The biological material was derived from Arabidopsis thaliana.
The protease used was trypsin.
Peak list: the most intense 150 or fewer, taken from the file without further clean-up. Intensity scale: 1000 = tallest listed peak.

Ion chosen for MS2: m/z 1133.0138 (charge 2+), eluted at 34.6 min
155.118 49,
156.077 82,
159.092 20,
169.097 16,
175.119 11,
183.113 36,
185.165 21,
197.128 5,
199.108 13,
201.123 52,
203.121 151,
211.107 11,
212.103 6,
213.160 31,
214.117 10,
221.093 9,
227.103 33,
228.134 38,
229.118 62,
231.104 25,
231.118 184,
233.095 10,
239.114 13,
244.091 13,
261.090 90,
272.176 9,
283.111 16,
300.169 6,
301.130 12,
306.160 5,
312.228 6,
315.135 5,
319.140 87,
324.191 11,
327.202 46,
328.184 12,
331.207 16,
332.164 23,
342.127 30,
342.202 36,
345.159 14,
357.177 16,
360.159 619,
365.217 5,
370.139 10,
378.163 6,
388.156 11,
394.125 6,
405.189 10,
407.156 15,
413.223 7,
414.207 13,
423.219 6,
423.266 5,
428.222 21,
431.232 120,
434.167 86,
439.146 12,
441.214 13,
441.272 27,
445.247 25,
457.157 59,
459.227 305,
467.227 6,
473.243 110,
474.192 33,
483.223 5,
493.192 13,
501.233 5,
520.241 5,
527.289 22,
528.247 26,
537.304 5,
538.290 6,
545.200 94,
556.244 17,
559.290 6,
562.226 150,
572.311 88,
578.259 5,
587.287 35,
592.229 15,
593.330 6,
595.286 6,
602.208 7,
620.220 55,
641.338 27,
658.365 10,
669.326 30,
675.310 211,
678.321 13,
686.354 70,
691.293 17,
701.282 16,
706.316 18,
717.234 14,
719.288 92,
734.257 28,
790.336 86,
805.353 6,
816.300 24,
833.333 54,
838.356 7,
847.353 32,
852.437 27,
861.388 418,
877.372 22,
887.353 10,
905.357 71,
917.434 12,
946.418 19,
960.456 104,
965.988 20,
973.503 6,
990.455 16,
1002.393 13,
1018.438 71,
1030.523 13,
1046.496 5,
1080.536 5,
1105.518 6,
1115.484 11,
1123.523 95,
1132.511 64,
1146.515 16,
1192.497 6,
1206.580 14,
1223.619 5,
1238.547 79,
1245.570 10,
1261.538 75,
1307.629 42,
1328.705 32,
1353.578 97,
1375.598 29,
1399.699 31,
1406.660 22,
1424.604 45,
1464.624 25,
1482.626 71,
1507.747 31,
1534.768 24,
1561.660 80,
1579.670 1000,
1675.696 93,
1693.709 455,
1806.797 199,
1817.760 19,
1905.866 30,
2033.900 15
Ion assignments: 156.077: y1 +H, 319.140: y2 +Y, 434.167: y3 +D, 562.226: y4 +Q, 675.310: y5 +I, 861.388: y6 +W, 960.456: y7 +V, 1123.523: y8 +Y, 1238.547: y9 +D, 1353.578: y10 +D, 1482.626: y11 +E, 1579.670: y12 +P, 790.336: y12²⁺, 1693.709: y13 +N, 847.353: y13²⁺, 1806.797: y14 +I, 1905.866: y15 +V, 231.118: b2 +VM, 360.159: b3 +E, 459.227: b4 +V, 572.311: b5 +I, 686.354: b6 +N, 301.130: y2-H2O, 545.200: y4-NH3, 1105.518: y8-H2O, 1561.660: y12-H2O, 1675.696: y13-H2O, 838.356: y13-H2O²⁺, 441.214: b4-H2O, 669.326: b6-NH3, 203.121: a2, 332.164: a3, 431.232: a4, 185.165: int(VI-CO), 199.108: int(PE-CO), 201.123: int(EV-CO), 211.107: int(EV-H2O), 212.103: int(NP), 213.160: int(VI), 227.103: int(PE), 228.134: int(IN), 229.118: int(EV), 233.095: int(ME-CO), 244.091: int(QD), 261.090: int(ME), 272.176: int(WI-CO), 300.169: int(WI), 324.191: int(EVI-H2O), 327.202: int(VIN), 342.127: int(PED), 342.202: int(EVI), 357.177: int(IQD), 378.163: int(DYV), 394.125: int(DDY), 407.156: int(QDY), 457.157: int(PEDD), 473.243: int(MEVI), 493.192: int(DDYV), 520.241: int(IQDY), 620.220: int(PEDDY), 719.288: int(PEDDYV), 159.092: imm. W
Rank 1: VMEVINPEDDYVWIQDYH
Assignment confidence: 0.99
Mods: none
Chemical formula: C103H145N23O33S
Calculated monoisotopic mass: 2264.0096 Da
Error: +1.5 ppm
Bond coverage: 16 of 17
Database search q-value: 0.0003
Termini: one end was not made by the enzyme
Order not fixed by the main ion series: V1-M2